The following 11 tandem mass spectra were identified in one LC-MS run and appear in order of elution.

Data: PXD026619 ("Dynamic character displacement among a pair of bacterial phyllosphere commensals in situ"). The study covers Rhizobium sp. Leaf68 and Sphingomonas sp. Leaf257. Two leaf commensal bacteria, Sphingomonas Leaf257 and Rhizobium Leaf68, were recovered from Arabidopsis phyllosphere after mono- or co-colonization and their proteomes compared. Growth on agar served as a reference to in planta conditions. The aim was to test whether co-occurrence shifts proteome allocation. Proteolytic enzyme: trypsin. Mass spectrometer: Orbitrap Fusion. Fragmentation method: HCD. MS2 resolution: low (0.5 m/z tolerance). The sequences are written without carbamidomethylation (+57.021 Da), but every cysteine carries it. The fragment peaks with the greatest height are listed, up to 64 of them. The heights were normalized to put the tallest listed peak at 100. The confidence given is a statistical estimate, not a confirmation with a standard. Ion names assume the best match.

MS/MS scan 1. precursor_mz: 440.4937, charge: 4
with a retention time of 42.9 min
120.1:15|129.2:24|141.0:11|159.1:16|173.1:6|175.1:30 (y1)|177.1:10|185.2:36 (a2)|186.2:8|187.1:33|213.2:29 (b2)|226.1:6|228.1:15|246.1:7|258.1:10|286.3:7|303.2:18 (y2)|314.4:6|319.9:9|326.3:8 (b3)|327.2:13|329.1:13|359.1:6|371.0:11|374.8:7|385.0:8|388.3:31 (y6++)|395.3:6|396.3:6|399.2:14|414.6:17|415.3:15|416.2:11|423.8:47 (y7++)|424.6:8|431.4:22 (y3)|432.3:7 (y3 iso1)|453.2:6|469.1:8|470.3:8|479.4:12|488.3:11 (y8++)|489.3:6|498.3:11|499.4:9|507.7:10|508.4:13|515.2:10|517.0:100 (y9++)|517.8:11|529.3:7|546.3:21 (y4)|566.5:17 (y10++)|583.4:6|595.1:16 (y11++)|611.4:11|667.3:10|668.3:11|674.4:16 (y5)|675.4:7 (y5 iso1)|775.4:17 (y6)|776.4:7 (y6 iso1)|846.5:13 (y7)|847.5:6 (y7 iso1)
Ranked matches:
1. IVLNMGVGEATQDKKR | 99%

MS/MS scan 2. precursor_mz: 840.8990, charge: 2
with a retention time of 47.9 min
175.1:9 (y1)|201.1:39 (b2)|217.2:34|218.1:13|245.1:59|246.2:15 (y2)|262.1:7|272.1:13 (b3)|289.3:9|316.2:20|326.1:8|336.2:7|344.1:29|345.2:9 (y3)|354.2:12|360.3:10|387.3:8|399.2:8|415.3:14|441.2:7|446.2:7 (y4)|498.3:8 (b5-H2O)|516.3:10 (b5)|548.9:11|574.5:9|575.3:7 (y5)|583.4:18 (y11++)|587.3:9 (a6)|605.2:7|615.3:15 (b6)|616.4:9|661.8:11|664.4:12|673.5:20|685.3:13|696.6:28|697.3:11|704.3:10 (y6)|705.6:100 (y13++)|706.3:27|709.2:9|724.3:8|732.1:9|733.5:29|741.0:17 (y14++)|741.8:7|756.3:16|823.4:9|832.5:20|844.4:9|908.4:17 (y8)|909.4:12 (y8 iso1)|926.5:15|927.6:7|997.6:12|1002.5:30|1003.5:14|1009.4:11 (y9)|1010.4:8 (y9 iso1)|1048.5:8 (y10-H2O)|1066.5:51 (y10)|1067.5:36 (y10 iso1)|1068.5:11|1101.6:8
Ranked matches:
1. AEAPFVGTGM(ox)EETVAR | 99%

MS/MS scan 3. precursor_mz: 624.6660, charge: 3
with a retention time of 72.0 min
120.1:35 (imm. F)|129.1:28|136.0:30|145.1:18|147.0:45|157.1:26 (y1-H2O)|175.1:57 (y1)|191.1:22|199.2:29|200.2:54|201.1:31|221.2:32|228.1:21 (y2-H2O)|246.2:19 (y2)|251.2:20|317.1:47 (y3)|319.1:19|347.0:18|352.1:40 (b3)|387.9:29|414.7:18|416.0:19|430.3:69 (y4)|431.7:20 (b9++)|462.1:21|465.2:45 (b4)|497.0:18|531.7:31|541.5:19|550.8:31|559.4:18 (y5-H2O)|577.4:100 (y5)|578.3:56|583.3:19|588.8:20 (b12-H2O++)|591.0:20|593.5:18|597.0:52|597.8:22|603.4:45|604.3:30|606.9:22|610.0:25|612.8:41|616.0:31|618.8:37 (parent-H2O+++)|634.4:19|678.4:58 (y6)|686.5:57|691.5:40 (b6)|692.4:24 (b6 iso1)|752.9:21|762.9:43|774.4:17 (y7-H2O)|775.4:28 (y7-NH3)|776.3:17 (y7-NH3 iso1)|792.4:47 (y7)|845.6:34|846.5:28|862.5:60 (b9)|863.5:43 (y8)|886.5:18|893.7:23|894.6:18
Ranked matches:
1. VDHLIIGGGM(ox)ANTFLAAR | 99%

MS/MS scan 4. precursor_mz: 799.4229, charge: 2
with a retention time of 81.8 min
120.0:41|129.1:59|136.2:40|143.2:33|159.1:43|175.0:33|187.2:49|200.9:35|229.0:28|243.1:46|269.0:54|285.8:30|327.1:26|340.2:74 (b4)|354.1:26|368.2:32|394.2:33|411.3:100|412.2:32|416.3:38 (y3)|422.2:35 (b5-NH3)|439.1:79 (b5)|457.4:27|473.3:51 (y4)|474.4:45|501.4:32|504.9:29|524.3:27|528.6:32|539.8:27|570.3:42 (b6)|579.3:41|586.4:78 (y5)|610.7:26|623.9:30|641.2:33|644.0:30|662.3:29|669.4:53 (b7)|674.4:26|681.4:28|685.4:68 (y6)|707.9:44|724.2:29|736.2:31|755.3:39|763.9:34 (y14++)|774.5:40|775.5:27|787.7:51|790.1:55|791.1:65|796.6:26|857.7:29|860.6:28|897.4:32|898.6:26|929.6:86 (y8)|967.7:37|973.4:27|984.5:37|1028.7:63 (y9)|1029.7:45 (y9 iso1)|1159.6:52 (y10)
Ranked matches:
1. APNGVMVEDVLGIQR | 99%

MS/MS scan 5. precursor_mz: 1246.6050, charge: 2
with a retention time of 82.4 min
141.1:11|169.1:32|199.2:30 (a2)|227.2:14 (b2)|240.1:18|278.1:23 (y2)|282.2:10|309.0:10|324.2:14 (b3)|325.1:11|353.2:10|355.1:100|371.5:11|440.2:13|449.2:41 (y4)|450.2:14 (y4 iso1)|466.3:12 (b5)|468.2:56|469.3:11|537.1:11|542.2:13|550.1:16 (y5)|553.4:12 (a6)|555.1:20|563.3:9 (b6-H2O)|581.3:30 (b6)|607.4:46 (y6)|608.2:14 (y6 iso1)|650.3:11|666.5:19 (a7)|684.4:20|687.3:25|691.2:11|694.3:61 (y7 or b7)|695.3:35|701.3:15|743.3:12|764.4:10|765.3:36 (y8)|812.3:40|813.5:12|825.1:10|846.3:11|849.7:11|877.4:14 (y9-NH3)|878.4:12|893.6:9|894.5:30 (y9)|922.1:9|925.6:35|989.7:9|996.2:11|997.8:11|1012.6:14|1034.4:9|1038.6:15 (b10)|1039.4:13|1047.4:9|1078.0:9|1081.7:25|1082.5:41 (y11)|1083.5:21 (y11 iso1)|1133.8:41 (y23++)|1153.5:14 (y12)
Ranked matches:
1. IIPAADLSEQISTAGMEASGTGNMK | 99%

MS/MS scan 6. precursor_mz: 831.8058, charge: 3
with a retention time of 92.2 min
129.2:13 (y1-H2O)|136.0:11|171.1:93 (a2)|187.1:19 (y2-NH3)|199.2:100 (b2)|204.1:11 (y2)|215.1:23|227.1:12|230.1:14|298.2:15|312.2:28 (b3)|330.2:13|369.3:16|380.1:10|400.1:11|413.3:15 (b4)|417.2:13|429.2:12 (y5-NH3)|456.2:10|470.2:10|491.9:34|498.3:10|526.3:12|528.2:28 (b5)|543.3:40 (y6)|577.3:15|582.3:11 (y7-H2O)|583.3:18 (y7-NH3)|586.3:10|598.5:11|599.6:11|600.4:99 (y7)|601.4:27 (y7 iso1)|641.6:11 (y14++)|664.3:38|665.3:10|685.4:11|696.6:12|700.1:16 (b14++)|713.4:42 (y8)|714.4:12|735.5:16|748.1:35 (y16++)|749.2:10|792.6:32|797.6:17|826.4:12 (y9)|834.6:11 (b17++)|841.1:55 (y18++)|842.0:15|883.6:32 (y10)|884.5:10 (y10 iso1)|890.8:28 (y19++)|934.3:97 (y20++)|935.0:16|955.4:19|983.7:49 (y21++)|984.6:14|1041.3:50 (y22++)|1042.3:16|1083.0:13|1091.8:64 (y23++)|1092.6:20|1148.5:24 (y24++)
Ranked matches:
1. VVLTDVSVSVGRGEVIGLLGPNGAGK | 99%

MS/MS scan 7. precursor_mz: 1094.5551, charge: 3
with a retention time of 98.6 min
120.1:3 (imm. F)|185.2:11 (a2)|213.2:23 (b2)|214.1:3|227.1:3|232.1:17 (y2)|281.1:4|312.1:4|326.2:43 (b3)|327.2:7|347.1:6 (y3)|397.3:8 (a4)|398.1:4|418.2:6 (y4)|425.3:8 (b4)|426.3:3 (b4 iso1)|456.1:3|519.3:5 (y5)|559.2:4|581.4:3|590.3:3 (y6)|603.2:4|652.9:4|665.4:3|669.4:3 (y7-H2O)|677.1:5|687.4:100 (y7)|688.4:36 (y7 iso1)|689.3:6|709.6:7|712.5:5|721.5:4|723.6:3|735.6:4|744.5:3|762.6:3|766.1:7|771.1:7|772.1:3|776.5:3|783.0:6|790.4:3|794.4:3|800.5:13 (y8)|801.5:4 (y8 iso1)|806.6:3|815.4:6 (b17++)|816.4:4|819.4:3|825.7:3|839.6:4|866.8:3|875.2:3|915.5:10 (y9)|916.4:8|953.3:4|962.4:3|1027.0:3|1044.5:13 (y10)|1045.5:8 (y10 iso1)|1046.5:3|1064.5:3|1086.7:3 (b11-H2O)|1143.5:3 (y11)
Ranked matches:
1. VILVPESAHGTNPATAAFAGFSVEDIPATADGR | 99%

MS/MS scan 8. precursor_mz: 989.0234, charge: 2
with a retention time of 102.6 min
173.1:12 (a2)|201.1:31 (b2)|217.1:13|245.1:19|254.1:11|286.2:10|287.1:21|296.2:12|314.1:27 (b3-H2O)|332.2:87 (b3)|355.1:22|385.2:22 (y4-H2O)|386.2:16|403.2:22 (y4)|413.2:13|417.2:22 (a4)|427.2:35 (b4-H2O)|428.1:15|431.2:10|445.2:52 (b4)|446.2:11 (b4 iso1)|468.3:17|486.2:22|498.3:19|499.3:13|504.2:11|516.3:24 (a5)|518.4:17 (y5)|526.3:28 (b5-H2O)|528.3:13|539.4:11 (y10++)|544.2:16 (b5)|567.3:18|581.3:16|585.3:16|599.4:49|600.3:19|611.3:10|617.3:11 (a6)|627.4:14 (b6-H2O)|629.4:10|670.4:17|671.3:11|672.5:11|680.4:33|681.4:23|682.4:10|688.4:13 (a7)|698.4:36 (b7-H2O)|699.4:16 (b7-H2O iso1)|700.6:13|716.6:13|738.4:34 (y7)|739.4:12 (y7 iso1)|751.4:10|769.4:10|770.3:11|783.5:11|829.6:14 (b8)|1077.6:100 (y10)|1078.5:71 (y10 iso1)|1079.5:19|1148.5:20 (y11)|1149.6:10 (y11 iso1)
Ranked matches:
1. SLMLVTALAPEIGYDNAAK | 99%

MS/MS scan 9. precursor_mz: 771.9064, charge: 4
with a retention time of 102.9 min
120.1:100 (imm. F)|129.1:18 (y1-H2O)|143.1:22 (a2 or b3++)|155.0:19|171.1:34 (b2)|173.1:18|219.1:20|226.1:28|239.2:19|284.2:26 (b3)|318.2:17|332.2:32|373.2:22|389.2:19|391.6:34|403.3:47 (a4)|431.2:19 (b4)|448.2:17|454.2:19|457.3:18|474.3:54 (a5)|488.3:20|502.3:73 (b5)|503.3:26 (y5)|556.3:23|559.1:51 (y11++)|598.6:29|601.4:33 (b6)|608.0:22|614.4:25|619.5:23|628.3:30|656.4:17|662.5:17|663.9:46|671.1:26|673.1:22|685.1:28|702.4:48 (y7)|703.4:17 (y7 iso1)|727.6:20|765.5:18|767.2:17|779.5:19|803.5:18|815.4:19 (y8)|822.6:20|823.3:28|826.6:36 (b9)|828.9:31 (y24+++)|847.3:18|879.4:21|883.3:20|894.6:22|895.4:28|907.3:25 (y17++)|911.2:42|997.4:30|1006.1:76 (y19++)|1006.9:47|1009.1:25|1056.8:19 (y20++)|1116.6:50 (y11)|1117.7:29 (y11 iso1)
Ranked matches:
1. VALFAVPGAFTPTCSAQHLPGFIAQADAVK | 90%

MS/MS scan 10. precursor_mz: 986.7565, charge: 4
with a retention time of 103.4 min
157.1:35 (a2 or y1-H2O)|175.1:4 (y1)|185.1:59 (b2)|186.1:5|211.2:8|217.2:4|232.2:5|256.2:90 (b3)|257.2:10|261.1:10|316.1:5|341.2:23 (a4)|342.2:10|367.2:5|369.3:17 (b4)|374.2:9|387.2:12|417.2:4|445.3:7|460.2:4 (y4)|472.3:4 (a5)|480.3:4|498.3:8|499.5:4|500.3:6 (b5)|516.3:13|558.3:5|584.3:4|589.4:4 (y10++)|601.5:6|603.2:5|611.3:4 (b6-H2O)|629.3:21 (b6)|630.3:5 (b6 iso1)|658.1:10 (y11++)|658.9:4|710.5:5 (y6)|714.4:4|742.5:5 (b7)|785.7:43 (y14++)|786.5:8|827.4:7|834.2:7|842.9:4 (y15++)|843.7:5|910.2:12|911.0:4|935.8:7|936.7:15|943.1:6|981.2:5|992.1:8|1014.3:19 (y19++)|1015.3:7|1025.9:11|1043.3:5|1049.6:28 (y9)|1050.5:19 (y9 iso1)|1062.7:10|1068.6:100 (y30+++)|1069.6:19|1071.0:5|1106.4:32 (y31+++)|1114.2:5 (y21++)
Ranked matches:
1. LAAIMELGATFVFTHDSIGVGEDGPTHQPIEHLATLR | 99%

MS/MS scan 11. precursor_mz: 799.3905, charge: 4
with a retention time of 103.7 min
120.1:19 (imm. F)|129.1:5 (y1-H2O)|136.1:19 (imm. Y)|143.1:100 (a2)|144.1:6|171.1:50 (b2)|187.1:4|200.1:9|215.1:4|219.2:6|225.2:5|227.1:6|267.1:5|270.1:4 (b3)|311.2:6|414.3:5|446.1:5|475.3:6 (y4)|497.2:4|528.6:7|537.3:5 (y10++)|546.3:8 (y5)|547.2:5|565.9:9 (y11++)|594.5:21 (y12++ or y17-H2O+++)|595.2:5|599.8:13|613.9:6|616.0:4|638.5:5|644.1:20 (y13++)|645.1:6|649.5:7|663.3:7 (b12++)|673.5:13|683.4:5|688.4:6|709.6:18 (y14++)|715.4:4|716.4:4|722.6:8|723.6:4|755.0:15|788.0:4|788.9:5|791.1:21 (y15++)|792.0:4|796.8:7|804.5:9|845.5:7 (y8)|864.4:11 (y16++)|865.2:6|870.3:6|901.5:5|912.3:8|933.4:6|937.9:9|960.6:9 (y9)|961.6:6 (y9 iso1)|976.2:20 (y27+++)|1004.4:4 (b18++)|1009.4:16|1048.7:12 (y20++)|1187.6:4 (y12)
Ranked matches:
1. AVVDGEYDHLPEAAFYMVGGIDEAVAKAEK | 99%